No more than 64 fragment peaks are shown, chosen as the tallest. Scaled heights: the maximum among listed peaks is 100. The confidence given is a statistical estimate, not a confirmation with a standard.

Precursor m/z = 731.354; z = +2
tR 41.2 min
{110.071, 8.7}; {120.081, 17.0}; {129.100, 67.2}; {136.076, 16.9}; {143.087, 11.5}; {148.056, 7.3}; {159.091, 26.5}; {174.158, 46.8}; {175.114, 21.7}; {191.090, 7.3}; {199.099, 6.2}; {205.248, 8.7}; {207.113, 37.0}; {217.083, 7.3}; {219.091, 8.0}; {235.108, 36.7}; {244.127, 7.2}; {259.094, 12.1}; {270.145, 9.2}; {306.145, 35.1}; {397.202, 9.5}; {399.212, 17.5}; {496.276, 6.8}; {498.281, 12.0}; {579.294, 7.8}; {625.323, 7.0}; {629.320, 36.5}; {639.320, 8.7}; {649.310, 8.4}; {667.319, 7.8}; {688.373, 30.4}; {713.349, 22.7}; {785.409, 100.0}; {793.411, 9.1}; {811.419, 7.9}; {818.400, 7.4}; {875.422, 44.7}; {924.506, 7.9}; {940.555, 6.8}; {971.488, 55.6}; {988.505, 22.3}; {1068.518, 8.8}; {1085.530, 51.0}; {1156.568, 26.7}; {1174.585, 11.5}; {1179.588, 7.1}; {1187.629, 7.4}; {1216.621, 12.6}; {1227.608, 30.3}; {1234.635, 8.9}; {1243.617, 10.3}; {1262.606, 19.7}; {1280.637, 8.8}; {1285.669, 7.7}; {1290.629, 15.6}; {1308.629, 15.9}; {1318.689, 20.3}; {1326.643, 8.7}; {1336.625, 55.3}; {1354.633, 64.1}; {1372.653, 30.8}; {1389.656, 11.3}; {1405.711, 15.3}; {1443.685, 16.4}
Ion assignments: {"110.07": "immonium H", "120.08": "immonium F", "159.09": "immonium W", "207.11": "a2", "235.11": "b2", "306.15": "b3", "399.21": "y3", "498.28": "y4", "629.32": "y5", "785.41": "y7", "971.49": "y8", "1085.53": "y9", "1156.57": "y10", "1227.61": "y11"}
Candidate sequences: {"SFAANWGVMVSHR": "confident, 99%"}
Monoisotopic mass: 1460.6983 Da | Bond coverage: 8 of 12 | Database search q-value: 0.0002 | Stretches of unproven order: S1-F2, G7-V8, S11-R13

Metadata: The proteins were cleaved with trypsin.